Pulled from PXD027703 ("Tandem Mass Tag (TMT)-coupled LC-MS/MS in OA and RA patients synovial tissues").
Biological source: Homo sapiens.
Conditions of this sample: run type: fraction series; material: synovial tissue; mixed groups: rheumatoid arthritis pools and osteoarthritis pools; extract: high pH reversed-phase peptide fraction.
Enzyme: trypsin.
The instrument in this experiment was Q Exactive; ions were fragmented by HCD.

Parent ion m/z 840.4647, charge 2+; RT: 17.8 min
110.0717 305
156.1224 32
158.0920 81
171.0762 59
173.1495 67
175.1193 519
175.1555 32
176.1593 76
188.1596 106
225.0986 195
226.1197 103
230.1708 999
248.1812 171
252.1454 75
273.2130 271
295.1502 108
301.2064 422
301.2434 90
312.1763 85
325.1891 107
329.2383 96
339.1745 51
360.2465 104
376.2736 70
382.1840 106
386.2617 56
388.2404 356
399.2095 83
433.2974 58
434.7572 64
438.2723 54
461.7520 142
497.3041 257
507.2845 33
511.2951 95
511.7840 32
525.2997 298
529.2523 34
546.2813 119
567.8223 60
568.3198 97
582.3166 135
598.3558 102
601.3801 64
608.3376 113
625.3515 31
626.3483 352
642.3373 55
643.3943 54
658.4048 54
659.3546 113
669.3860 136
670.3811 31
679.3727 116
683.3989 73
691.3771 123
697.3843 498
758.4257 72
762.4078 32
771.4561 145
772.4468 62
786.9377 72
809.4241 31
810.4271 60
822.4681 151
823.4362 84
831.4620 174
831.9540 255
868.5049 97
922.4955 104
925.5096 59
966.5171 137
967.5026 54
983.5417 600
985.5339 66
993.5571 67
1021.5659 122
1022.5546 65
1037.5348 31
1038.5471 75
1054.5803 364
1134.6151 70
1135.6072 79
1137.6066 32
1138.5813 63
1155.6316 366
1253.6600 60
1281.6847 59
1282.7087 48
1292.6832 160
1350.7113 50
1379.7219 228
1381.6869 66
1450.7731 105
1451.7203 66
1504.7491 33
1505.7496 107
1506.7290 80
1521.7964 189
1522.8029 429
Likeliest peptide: [TMT6plex]-ASHTAPQVLFSHR (confident)
PTMs: a TMT 6/10/11-plex tag on the N-terminus
Formula: C72[13C]4H119N22[15N]O20
Theoretical neutral mass: 1678.9106 Da
Intensity explained: 66%
Bonds covered: 11 of 12
Annotated peaks: 175.1193 (y1); 312.1763 (y2); 399.2095 (y3); 546.2813 (y4); 659.3546 (y5); 758.4257 (y6); 983.5417 (y8); 1054.5803 (y9); 1155.6316 (y10); 1292.6832 (y11); 1379.7219 (y12); 301.2064 (b1); 388.2404 (b2); 525.2997 (b3); 626.3483 (b4); 697.3843 (b5); 922.4955 (b7); 461.7520 (b7++); 1021.5659 (b8); 567.8223 (b9++); 158.0920 (y1-NH3); 295.1502 (y2-NH3); 382.1840 (y3-NH3); 529.2523 (y4-NH3); 642.3373 (y5-NH3); 966.5171 (y8-NH3); 1137.6066 (y10-H2O); 507.2845 (b3-H2O); 608.3376 (b4-H2O); 679.3727 (b5-H2O); 273.2130 (a1); 360.2465 (a2); 497.3041 (a3); 598.3558 (a4); 669.3860 (a5); 831.4620 (prec-H2O++); 831.9540 (prec-NH3++); 225.0986 (SH internal); 226.1197 (PQ internal); 325.1891 (PQV internal); 438.2723 (PQVL internal); 110.0717 (imm. H); 230.1708 (intact tag)